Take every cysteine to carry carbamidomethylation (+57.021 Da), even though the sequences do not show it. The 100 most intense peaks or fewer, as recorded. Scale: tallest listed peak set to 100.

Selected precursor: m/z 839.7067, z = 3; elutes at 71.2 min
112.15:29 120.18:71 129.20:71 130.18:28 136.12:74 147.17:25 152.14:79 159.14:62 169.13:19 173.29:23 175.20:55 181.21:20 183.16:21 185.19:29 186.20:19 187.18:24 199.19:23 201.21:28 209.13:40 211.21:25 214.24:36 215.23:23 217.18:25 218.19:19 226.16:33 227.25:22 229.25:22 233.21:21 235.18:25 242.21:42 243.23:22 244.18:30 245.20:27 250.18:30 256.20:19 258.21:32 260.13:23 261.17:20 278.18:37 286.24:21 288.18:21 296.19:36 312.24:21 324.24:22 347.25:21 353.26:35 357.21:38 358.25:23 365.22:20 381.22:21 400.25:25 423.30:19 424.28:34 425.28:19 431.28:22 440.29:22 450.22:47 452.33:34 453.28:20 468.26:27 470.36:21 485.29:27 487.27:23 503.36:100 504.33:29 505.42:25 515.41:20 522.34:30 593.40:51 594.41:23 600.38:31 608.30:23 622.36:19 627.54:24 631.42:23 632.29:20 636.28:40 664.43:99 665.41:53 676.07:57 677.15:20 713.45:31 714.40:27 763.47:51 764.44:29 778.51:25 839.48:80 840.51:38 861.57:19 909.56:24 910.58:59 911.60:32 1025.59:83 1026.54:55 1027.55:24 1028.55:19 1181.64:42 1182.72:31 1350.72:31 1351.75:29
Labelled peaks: y1 +K (147.17) | y2 +M (278.18) | y3++ +A (175.20) | y5 +PG (503.36) | y6 +K (631.42) | y7 +F (778.51) | y8 +M (909.56) | y16++ (1025.59) | b1 +(-17.03)-Q (112.15) | b2 +P (209.13) | b3 +D (324.24) | b4 +G (381.22) | b5 +S (468.26) | y1-H2O (129.20) | y2-H2O (260.13) | y5-H2O (485.29) | b5-H2O (450.22) | b6-H2O (636.28) | b14-H2O++ (861.57) | a2 (181.21) | a3 (296.19) | imm(F) (120.18) | imm(Y) (136.12) | imm(W) (159.14) | y5 iso1 (504.33)
Proposed peptides:
1) (-17.03)-QPDGSWVNYNYDWMFKPGAMK [firm]
Elemental formula: C117H157N27O32S2
Calculated monoisotopic mass: 2516.0929 Da
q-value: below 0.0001
Protein: Glycerophosphodiester phosphodiesterase, periplasmic (glpQ, P09394)
Location: 248-268
Protein's organism: Escherichia coli
Observed mass: 2516.098 Da

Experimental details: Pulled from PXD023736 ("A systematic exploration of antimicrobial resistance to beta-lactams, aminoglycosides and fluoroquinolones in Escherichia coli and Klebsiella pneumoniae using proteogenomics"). The biological source of the sample is Escherichia coli. Experimental condition: material: cell pellet; medium: Mueller-Hinton II broth; time: overnight culture. The digestion used trypsin. The instrument in this experiment was Orbitrap Fusion Lumos; ions were fragmented by HCD. Expect fragment mass errors of up to 0.5 m/z.